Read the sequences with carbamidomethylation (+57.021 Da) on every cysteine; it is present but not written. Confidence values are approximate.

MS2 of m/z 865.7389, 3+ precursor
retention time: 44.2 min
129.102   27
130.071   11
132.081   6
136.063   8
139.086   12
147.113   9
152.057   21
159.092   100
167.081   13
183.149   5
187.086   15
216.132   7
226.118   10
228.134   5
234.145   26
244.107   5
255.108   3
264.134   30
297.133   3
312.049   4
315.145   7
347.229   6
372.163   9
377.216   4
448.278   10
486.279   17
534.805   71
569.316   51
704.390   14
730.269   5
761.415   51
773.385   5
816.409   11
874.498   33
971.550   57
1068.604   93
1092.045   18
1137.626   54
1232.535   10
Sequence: GAWGNNM[Oxidation]NSGLNKS[Phospho]PPLGGAQTISK (confidence 0.90); GAWGNNM[Oxidation]NS[Phospho]GLNKSPPLGGAQTISK (confidence 0.10)
The doubt is over which residue is modified.
Modified residues: oxidation on M7 and phosphorylation on S14
Backbone bonds with an ion: 11 of 24
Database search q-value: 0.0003
Marked peaks (top candidate):
imm(W)	159.092
y11	1068.604
y11++	534.805
y10	971.550
y12-H3PO4	1137.626
y8	761.415
y12-H3PO4++	569.316
y9	874.498
y1-H2O	129.102
y2	234.145
y22-H3PO4++	1092.045
y10++	486.279
y7	704.390
y4	448.278
b4	372.163
y1	147.113
y2-H2O	216.132
b3	315.145
y3	347.229
int LN	228.134
int WG	244.107
b3-H2O	297.133

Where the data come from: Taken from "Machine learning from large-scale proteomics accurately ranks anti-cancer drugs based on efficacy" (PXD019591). The analysed material came from Homo sapiens. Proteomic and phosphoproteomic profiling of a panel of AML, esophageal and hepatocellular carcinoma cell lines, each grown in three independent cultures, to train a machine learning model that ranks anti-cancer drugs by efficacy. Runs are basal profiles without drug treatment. Recorded for this sample: material: cancer cell line. The peptides result from digestion with trypsin. The instrument in this experiment was Q Exactive Plus.